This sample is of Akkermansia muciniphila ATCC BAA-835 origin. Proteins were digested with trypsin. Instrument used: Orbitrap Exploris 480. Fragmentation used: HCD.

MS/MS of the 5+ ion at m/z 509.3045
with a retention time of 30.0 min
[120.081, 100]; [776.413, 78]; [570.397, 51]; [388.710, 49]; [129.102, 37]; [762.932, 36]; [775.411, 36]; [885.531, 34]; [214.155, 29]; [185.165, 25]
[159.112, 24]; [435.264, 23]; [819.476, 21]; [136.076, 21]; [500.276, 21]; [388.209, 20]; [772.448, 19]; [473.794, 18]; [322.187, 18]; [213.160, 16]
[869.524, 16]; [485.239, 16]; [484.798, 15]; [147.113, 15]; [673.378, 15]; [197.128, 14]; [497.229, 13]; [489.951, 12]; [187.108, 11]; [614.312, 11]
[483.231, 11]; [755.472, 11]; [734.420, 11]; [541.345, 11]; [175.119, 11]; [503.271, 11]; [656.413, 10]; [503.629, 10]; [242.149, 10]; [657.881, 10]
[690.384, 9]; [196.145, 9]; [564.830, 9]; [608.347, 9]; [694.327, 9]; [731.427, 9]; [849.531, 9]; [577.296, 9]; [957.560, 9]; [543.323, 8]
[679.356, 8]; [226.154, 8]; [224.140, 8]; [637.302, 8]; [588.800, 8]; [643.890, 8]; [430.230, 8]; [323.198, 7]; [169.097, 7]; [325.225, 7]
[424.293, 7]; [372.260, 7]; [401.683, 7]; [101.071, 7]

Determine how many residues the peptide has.
23 residues long.

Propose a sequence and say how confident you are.
  VGFRNVVIKDSVFLVNGQPVKVK - 99%

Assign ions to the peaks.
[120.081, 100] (imm(F)); [776.413, 78] (unassigned); [570.397, 51] (y5); [388.710, 49] (unassigned); [129.102, 37] (a2); [762.932, 36] (unassigned); [775.411, 36] (unassigned); [885.531, 34] (b8); [214.155, 29] (unassigned); [185.165, 25] (unassigned)
[159.112, 24] (unassigned); [435.264, 23] (y8 2+); [819.476, 21] (unassigned); [136.076, 21] (unassigned); [500.276, 21] (unassigned); [388.209, 20] (unassigned); [772.448, 19] (b7); [473.794, 18] (unassigned); [322.187, 18] (unassigned); [213.160, 16] (unassigned)
[869.524, 16] (y8); [485.239, 16] (unassigned); [484.798, 15] (y9 2+); [147.113, 15] (y1); [673.378, 15] (b6); [197.128, 14] (unassigned); [497.229, 13] (unassigned); [489.951, 12] (unassigned); [187.108, 11] (unassigned); [614.312, 11] (unassigned)
[483.231, 11] (unassigned); [755.472, 11] (y7); [734.420, 11] (unassigned); [541.345, 11] (y10 2+); [175.119, 11] (unassigned); [503.271, 11] (unassigned); [656.413, 10] (unassigned); [503.629, 10] (unassigned); [242.149, 10] (unassigned); [657.881, 10] (b12 2+)
[690.384, 9] (unassigned); [196.145, 9] (unassigned); [564.830, 9] (b10 2+); [608.347, 9] (b11 2+); [694.327, 9] (unassigned); [731.427, 9] (unassigned); [849.531, 9] (unassigned); [577.296, 9] (unassigned); [957.560, 9] (unassigned); [543.323, 8] (unassigned)
[679.356, 8] (unassigned); [226.154, 8] (unassigned); [224.140, 8] (unassigned); [637.302, 8] (unassigned); [588.800, 8] (unassigned); [643.890, 8] (unassigned); [430.230, 8] (internal-KDSV); [323.198, 7] (unassigned); [169.097, 7] (unassigned); [325.225, 7] (internal-PVK)
[424.293, 7] (internal-PVKV); [372.260, 7] (unassigned); [401.683, 7] (unassigned); [101.071, 7] (imm(Q))

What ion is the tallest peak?
mz=120.081; ion=imm(F); description=the immonium ion of phenylalanine

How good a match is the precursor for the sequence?
That is an error of +2.6 ppm, since the calculated m/z is 509.3032.

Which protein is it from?
beta-galactosidase (Amuc_0824, B2UQC2), residues 395 to 417.

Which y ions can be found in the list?
y1, y5, y7, y8, y9 and y10.